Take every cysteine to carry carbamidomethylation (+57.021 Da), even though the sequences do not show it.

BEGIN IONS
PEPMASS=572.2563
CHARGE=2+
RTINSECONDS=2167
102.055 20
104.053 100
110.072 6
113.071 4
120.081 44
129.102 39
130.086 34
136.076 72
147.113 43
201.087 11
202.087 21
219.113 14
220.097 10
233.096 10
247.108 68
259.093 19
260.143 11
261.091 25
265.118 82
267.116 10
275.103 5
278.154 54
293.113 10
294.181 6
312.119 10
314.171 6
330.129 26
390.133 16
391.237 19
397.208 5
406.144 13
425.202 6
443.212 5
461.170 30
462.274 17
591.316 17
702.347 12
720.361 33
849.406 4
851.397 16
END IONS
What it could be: {"EYMEEAIMK": "99%"}
Backbone bonds with an ion: 7 of 8; Protein: 6-pyruvoyl tetrahydrobiopterin synthase (Pts, Q9R1Z7); Location: 77-85; Taxon: Mus musculus
Marked peaks: 147.113 y1; 278.154 y2; 391.237 y3; 462.274 y4; 591.316 y5; 720.361 y6; 851.397 y7; 293.113 b2; 129.102 y1-H2O; 130.086 y1-NH3; 260.143 y2-H2O; 702.347 y6-H2O; 275.103 b2-H2O; 406.144 b3-H2O; 102.055 a1; 265.118 a2; 201.087 internal EA; 233.096 internal ME-CO; 259.093 internal EE; 261.091 internal ME; 312.119 internal EEA-H2O; 314.171 internal EAI; 330.129 internal EEA; 390.133 internal MEE; 443.212 internal EEAI; 461.170 internal MEEA; 104.053 immonium M; 136.076 immonium Y

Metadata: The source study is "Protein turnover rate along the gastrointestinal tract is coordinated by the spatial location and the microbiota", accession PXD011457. Biological source: Mus musculus. Sample details: treatment: germ-free. Proteins were proteolysed with trypsin. The data were collected using HCD fragmentation.